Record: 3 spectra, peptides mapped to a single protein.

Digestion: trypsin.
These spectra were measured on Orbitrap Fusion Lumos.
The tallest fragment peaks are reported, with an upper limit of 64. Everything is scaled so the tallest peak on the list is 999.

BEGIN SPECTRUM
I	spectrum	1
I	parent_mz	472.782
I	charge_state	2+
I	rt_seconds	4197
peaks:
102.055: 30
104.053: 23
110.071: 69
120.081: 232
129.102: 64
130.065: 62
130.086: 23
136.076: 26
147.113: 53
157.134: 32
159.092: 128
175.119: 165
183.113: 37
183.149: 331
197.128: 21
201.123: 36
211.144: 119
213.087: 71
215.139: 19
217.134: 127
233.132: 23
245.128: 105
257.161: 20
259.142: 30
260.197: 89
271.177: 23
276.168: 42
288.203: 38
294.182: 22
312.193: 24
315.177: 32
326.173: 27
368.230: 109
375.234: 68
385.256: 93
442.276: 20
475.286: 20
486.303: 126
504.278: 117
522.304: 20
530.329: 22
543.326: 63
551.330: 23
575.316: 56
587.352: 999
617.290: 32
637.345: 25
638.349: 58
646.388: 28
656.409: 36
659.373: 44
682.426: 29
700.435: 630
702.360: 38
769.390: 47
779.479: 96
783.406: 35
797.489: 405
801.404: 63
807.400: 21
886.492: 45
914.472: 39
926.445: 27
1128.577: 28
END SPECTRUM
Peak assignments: y5 587.35, y6 700.44, y7 797.49, int(PI-CO) 183.15, immonium F 120.08, y1 175.12, a2 217.13, y4 486.30, int(PI) 211.14, y3-NH3 368.23, b2 245.13, y7-H2O 779.48, y3 385.26, y2 288.20, y6-H2O 682.43, int(PIT) 312.19, y2-NH3 271.18, y5^2+ 294.18, int(IT-H2O) 197.13, int(IT) 215.14
Peptide call: FPITTPLR (prob. 99%)
Apparently also in the isolation window: AIHSPHTGIVDWAEVTR, 4+, precursor 473.00. Ions: y2 276.17, y3 375.23, y4 504.28, y5 575.32, b8 801.40, b11 1128.58

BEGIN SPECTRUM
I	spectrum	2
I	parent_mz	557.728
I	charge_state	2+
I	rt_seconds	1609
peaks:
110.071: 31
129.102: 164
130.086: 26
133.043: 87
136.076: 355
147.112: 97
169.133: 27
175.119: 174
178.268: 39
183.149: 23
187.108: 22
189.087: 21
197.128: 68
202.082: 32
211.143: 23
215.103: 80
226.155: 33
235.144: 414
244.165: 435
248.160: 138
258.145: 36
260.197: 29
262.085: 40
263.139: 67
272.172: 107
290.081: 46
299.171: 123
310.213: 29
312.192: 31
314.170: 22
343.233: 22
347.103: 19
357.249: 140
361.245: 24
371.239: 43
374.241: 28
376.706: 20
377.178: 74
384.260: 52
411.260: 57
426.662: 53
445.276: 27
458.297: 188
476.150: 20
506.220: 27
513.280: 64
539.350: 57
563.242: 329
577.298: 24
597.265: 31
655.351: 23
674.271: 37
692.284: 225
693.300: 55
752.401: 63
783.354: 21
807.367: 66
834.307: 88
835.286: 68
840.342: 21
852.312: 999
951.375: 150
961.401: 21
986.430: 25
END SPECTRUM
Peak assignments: y7 852.31, a2 235.14, immonium Y 136.08, y5 563.24, y6 692.28, y1 175.12, y8 951.38, y7-H2O 834.31, immonium C(cam) 133.04, y3 377.18, y7-NH3 835.29, b2 263.14, y7^2+ 426.66, int(C(cam)E) 290.08, int(C(cam)E-CO) 262.09, y6-H2O 674.27, y4 506.22, int(C(cam)EG) 347.10
Peptide call: YVC(cam)EGESDR (prob. 99%)

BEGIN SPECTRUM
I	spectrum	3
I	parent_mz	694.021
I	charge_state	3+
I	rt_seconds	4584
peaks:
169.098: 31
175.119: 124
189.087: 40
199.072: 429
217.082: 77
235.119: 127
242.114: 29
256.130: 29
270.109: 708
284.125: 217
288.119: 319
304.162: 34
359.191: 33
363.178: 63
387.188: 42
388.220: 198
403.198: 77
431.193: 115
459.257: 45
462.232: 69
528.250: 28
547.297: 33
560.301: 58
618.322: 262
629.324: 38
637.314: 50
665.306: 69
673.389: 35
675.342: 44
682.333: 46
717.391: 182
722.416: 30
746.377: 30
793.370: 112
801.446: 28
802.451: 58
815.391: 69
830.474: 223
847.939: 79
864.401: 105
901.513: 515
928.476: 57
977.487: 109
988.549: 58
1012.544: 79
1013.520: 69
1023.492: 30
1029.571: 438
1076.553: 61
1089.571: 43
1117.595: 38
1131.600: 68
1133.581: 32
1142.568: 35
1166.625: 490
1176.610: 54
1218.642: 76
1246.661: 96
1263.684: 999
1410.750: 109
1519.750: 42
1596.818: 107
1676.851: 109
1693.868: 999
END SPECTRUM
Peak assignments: y12 1263.68, y16 1693.87, b3-H2O 270.11, y9 901.51, y11 1166.63, y10 1029.57, b2-H2O 199.07, b3 288.12, y6 618.32, y8 830.47, int(PGE) 284.13, y7 717.39, int(PH) 235.12, y1 175.12, int(PGEF) 431.19, y13 1410.75, y16-NH3 1676.85, y15 1596.82, y12-NH3 1246.66, y10-NH3 1012.54, b2 217.08, int(PGEFPH) 665.31, y4 462.23, int(PHQ) 363.18, b13^2+ 682.33, b15 1519.75, b4 387.19, a2 189.09, a4 359.19, int(PHQAL) 547.30
Peptide call: DTAVPGEFPHQALVGVTADR (prob. 99%)

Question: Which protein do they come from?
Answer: Peptidase S1 domain-containing protein (g.11980, A0A1B6F8I6, Cuerna arida).

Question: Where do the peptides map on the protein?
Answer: FPITTPLR (222-229), YVCEGESDR (294-302), DTAVPGEFPHQALVGVTADR (311-330).

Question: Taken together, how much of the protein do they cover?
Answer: The coverage comes to 37 of 615 residues, or 6%.